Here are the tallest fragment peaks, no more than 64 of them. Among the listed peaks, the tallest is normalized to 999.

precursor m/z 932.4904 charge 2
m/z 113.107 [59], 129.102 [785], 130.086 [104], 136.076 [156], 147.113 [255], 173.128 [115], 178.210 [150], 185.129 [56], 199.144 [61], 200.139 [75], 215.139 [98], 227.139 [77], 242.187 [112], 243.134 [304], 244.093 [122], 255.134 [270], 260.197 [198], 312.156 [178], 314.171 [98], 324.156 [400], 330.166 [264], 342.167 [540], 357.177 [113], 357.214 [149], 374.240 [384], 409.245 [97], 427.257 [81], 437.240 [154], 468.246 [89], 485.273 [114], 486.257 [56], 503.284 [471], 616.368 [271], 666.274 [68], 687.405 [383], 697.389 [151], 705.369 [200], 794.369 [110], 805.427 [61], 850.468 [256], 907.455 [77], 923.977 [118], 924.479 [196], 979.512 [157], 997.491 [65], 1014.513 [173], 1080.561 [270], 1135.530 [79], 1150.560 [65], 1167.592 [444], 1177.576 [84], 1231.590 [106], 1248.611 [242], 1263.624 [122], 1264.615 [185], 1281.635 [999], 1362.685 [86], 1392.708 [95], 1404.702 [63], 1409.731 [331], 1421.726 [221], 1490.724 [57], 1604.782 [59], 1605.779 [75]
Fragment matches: -
Possible identities: unknown

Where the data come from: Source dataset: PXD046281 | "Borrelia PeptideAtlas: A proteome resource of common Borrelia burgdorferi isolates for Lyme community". The sample was prepared from Borreliella burgdorferi. Recorded for this sample: run type: fraction series; strain: B31-5A4; extract: total proteome, high pH reversed-phase fractionation; fraction: fraction 1.